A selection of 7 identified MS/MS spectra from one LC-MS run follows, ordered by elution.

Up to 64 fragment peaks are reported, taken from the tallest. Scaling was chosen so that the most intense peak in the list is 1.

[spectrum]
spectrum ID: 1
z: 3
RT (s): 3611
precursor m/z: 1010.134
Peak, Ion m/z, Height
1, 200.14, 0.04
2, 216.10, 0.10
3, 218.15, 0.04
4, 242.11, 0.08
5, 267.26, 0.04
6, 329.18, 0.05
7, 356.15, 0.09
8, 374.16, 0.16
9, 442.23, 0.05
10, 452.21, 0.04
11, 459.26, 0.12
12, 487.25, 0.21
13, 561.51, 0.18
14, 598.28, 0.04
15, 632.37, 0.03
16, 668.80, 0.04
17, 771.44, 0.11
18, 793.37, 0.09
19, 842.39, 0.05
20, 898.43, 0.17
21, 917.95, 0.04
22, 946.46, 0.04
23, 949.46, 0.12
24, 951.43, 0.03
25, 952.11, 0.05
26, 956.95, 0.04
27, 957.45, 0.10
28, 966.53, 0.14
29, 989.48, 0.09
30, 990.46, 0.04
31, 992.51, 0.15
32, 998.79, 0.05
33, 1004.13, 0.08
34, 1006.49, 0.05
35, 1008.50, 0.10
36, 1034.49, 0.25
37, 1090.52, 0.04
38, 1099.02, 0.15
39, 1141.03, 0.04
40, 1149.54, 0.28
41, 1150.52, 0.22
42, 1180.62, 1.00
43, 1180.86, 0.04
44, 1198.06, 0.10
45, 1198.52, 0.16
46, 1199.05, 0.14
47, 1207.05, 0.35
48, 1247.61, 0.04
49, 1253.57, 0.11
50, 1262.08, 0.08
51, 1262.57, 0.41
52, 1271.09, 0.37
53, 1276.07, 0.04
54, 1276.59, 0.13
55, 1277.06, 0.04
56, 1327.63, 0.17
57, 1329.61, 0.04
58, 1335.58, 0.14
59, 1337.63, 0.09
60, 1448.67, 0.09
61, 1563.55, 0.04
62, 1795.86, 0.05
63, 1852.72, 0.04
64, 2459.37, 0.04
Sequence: ASTNIQDTEGNTPLHLAC(cam)DEERVEEAK picked at isotope +1 [0.90]
Intensity explained: 55% | Cleavages seen: 13 of 26 | Protein match: 26S proteasome non-ATPase regulatory subunit 10 (PSMD10, O75832)
Identified fragments: 200.14 y(2)-H2O | 216.10 int. TN | 218.15 y(2) | 242.11 b(3)-H2O | 329.18 y(3)-H2O | 356.15 b(4)-H2O | 374.16 b(4) | 459.26 a(5) | 487.25 b(5) | 598.28 b(6)-NH3 | 793.37 y(13)++ | 898.43 y(15)++ | 989.48 y(8) | 1004.13 precursor-NH3+++ | 1034.49 y(18)++ | 1099.02 y(19)++ | 1141.03 y(20)-NH3++ | 1149.54 y(20)++ | 1198.06 y(21)-H2O++ | 1198.52 y(21)-NH3++ | 1207.05 y(21)++ | 1262.08 y(22)-H2O++ | 1262.57 y(22)-NH3++ | 1271.09 y(22)++ | 1276.59 b(23)++ | 1327.63 y(23)++ | 1335.58 y(11) | 1448.67 y(12) | 1795.86 y(15)

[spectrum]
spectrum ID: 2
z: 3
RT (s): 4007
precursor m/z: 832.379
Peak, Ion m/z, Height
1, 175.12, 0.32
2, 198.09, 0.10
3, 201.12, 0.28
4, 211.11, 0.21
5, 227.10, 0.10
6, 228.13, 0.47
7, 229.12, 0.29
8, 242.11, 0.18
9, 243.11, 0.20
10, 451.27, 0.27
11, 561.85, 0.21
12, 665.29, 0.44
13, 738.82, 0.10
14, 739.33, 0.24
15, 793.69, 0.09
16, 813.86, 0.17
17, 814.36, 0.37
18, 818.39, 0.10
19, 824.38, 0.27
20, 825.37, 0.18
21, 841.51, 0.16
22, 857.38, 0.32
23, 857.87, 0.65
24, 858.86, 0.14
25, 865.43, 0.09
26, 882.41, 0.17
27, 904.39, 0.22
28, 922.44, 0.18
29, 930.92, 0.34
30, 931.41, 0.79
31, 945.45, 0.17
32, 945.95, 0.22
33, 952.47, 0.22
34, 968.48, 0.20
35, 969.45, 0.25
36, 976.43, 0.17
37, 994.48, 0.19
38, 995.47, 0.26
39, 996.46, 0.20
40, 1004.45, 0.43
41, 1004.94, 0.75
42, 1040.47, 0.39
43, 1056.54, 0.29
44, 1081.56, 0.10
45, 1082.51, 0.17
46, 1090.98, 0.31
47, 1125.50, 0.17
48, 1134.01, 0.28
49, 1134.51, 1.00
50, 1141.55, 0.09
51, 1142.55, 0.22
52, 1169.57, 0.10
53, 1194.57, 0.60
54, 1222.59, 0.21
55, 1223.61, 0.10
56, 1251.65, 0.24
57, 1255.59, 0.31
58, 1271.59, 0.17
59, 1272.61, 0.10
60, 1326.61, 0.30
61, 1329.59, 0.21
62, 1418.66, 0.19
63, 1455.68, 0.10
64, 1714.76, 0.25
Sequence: VQSTAFFSGDQ(deam)ASTDKEEDYIR [0.99]
Intensity explained: 43% | Cleavages seen: 13 of 21 | Protein match: Ribonuclease H2 subunit B (RNASEH2B, Q5TBB1)
Identified fragments: 175.12 y(1) | 211.11 b(2)-NH3 | 228.13 b(2) | 451.27 y(3) | 814.36 y(14)++ | 824.38 y(6) | 857.87 y(15)++ | 931.41 y(16)++ | 952.47 y(7) | 1004.94 y(17)++ | 1040.47 b(10) | 1090.98 y(19)++ | 1125.50 y(20)-H2O++ | 1134.51 y(20)++ | 1255.59 y(10) | 1326.61 y(11) | 1455.68 y(12) | 1714.76 y(15)

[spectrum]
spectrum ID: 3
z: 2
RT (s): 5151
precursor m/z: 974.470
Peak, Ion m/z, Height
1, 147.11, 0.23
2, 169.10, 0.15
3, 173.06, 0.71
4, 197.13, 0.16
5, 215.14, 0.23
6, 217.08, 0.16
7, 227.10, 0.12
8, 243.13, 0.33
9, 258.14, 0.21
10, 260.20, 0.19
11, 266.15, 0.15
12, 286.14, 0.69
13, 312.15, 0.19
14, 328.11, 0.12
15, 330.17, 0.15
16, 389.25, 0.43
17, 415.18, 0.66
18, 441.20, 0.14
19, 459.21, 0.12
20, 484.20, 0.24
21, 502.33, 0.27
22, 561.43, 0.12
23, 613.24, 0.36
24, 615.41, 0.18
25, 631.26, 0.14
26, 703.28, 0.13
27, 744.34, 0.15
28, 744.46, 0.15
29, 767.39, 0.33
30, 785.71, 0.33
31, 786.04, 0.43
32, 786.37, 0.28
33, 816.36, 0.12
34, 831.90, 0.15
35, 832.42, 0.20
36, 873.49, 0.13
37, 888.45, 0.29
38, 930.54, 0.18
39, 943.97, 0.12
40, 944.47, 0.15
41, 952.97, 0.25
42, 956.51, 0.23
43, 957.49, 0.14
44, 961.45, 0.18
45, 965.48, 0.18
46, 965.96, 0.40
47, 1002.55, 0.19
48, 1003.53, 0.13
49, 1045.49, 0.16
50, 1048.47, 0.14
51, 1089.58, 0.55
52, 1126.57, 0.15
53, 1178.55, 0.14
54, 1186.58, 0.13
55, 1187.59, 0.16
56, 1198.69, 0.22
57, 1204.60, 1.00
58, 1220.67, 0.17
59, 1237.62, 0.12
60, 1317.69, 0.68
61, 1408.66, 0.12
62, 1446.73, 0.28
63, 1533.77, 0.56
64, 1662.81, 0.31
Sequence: (carb)-EIESEIDSEEELINKK [0.99]
Intensity explained: 63% | Cleavages seen: 13 of 15 | Protein match: DNA replication licensing factor MCM6 (MCM6, Q14566)
Identified fragments: 147.11 y(1) | 173.06 b(1) | 215.14 int. IE-CO | 217.08 int. ES | 243.13 int. IE | 258.14 a(2) | 286.14 b(2) | 312.15 int. IES-H2O | 330.17 int. IES | 389.25 y(3) | 415.18 b(3) | 459.21 int. IESE | 484.20 b(4)-H2O | 502.33 y(4) | 615.41 y(5) | 631.26 b(5) | 744.34 b(6) | 744.46 y(6) | 767.39 y(13)++ | 831.90 y(14)++ | 888.45 y(15)++ | 965.96 precursor-NH3++ | 1002.55 y(8) | 1089.58 y(9) | 1186.58 y(10)-H2O | 1187.59 y(10)-H2O iso1 | 1204.60 y(10) | 1317.69 y(11) | 1446.73 y(12) | 1533.77 y(13) | 1662.81 y(14)

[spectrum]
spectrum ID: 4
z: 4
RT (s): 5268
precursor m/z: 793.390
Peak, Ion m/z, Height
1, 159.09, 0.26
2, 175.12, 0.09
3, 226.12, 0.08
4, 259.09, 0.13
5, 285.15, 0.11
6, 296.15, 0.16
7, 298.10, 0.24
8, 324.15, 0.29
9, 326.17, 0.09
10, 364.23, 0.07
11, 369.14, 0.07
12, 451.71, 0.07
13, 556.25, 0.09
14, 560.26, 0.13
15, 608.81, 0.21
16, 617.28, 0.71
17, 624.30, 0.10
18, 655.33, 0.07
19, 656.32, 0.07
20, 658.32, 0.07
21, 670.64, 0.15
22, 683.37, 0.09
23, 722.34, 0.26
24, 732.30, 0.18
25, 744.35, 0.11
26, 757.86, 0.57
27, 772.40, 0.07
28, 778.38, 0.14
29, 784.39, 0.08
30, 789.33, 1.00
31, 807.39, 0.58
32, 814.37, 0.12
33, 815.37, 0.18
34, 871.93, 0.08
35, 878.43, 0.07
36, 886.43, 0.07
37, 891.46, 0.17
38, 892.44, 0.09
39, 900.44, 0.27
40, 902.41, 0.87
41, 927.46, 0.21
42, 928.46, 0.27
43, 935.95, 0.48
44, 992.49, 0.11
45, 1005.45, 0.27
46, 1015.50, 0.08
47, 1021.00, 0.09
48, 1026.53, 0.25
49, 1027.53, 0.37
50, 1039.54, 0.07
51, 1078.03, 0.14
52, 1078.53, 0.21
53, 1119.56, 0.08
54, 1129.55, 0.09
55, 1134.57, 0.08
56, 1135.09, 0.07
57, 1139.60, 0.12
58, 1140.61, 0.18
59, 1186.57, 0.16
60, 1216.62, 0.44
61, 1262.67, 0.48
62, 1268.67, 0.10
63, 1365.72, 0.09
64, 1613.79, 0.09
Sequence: LLHSPHQNVC(cam)EQAVWALGNIIGDGPQC(cam)R picked at isotope +1 [0.90]
Intensity explained: 54% | Cleavages seen: 17 of 27 | Protein match: Importin subunit alpha-3 (KPNA4, O00629)
Identified fragments: 159.09 W immonium | 175.12 y(1) | 226.12 int. PQ | 285.15 int. LGN | 364.23 b(3) | 451.71 y(8)++ | 560.26 y(4) | 617.28 y(5) | 624.30 b(16)+++ | 658.32 b(11)++ | 722.34 b(12)++ | 732.30 y(6) | 757.86 b(13)++ | 789.33 y(7) | 807.39 b(14)++ | 900.44 b(15)++ | 902.41 y(8) | 935.95 b(16)++ | 992.49 b(17)++ | 1015.50 y(9) | 1021.00 b(18)++ | 1078.03 b(19)++ | 1078.53 b(19)++ iso1 | 1129.55 y(10) | 1134.57 b(20)++ | 1186.57 b(10) | 1613.79 b(14)

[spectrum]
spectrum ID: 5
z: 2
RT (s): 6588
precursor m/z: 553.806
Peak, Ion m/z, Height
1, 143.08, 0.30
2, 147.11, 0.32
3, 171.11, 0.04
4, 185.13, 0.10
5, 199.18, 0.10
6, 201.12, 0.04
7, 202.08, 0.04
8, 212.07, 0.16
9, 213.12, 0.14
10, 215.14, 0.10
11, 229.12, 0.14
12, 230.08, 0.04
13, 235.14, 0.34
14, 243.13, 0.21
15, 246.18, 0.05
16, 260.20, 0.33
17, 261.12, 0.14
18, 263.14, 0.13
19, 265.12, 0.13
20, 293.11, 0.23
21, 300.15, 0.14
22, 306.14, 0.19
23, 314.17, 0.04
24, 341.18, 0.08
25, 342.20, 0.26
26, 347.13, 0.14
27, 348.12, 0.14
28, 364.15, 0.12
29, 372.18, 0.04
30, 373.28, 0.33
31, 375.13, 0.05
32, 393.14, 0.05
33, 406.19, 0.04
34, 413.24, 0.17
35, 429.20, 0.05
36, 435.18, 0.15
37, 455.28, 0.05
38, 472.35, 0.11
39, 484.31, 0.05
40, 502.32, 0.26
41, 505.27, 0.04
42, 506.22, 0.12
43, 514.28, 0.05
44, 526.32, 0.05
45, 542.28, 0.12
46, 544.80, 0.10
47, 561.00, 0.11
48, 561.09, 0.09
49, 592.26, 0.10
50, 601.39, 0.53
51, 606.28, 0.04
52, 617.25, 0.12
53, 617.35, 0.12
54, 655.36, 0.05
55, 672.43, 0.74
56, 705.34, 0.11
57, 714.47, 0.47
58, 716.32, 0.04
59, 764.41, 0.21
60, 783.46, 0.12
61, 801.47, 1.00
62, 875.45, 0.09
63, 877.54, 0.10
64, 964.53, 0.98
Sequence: (carb)-VYEAVELLK [0.99]
Intensity explained: 66% | Cleavages seen: 8 of 8 | Protein match: Gem-associated protein 5 (GEMIN5, Q8TEQ6)
Identified fragments: 143.08 b(1) | 147.11 y(1) | 171.11 int. AV | 201.12 int. VE-CO | 215.14 int. EL-CO | 229.12 int. VE | 243.13 int. EL | 260.20 y(2) | 265.12 int. YE-CO | 293.11 int. YE | 300.15 int. EAV | 306.14 b(2) | 342.20 int. VEL | 364.15 int. YEA | 373.28 y(3) | 413.24 int. AVEL | 429.20 int. EAVE | 435.18 b(3) | 455.28 int. VELL | 484.31 y(4)-H2O | 502.32 y(4) | 506.22 b(4) | 544.80 precursor-H2O++ | 601.39 y(5) | 672.43 y(6) | 716.32 b(6)-H2O | 783.46 y(7)-H2O | 801.47 y(7) | 964.53 y(8)

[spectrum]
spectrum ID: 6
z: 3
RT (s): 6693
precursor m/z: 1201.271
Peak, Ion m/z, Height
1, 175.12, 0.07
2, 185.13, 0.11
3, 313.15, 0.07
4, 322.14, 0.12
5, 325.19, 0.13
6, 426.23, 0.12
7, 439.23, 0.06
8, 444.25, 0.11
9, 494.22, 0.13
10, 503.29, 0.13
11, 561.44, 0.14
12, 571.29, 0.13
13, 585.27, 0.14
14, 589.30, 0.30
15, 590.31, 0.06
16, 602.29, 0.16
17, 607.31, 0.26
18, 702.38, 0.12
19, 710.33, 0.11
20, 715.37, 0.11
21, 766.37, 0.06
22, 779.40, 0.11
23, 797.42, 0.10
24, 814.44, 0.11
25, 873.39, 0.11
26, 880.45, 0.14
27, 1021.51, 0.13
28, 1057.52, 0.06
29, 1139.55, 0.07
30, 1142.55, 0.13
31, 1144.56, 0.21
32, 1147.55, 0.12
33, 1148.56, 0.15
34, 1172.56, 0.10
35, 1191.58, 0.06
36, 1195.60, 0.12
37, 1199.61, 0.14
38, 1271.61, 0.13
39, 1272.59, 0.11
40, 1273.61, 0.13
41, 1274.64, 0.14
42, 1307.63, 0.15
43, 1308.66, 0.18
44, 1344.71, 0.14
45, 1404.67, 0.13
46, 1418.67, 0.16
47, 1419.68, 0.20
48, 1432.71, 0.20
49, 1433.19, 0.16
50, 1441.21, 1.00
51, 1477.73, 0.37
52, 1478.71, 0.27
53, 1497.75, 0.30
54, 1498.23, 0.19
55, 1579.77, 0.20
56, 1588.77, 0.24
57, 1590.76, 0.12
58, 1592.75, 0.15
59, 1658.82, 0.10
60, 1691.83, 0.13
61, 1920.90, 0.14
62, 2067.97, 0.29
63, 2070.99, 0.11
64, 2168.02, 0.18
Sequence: IATSAYIPLNNYLVFNDVDGLYTYTFEAERK picked at isotope +1 [0.90]
Intensity explained: 46% | Cleavages seen: 14 of 30 | Protein match: NEDD8-activating enzyme E1 catalytic subunit (UBA3, Q8TBC4)
Identified fragments: 185.13 b(2) | 322.14 int. SAY | 325.19 int. PLN | 426.23 b(5)-H2O | 439.23 int. PLNN | 444.25 b(5) | 503.29 y(4) | 589.30 b(6)-H2O | 602.29 int. PLNNY | 607.31 b(6) | 702.38 b(7)-H2O | 779.40 y(6) | 880.45 y(7) | 1144.56 y(9) | 1307.63 y(10) | 1441.21 y(24)++ | 1477.73 y(12) | 1497.75 y(25)++ | 1592.75 y(13) | 1691.83 y(14) | 1920.90 y(16) | 2067.97 y(17)

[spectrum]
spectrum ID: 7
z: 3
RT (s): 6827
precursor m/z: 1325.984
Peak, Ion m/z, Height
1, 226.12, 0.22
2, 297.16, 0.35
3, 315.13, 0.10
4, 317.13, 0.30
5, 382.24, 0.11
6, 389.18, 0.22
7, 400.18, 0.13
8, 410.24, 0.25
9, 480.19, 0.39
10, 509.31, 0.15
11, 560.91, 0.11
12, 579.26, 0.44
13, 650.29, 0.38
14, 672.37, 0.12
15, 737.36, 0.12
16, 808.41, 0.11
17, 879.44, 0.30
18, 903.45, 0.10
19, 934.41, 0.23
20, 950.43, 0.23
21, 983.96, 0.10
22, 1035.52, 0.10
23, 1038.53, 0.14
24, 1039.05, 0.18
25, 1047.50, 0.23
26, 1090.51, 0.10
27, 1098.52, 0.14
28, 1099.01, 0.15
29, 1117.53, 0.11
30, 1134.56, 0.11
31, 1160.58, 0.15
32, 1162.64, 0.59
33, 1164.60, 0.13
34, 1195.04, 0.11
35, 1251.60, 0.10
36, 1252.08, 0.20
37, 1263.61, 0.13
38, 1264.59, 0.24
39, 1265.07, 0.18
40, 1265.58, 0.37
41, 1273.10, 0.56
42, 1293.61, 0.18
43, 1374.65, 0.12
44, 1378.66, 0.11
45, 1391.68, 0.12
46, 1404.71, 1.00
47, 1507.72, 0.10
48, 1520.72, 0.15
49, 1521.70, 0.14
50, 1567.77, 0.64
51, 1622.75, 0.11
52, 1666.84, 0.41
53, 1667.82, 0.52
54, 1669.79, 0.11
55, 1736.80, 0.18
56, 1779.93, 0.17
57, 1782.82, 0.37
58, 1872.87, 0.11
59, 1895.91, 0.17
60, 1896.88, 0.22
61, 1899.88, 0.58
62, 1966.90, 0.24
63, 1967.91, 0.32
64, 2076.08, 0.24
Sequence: DQAVAVQHSVEEITDNYPQAIVYPFIISSESYSFK picked at isotope +1 [0.90]
Intensity explained: 41% | Cleavages seen: 14 of 34 | Protein match: DNA-dependent protein kinase catalytic subunit (PRKDC, P78527)
Identified fragments: 297.16 int. PQA | 315.13 b(3) | 389.18 int. YPQ | 410.24 int. PQAI | 509.31 int. PQAIV | 672.37 int. PQAIVY | 934.41 y(8) | 950.43 b(17)++ | 1035.52 b(10) | 1038.53 y(18)++ | 1047.50 y(9) | 1098.52 b(20)++ | 1160.58 y(10) | 1293.61 b(12) | 1404.71 y(12) | 1507.72 b(14) | 1567.77 y(13) | 1622.75 b(15) | 1666.84 y(14) | 1736.80 b(16) | 1779.93 y(15) | 1899.88 b(17) | 2076.08 y(18)

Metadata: The sample comes from Homo sapiens. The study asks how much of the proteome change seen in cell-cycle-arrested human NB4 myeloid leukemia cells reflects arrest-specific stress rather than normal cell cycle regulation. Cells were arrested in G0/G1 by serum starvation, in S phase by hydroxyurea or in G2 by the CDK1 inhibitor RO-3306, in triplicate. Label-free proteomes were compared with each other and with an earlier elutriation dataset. Sample details: strain: NB4; material: cells; medium: RPMI-1640; method: label-free nanoLC-MS/MS, Q Exactive, Top10 HCD. Proteolysis was carried out with trypsin. Precursors were fragmented using HCD.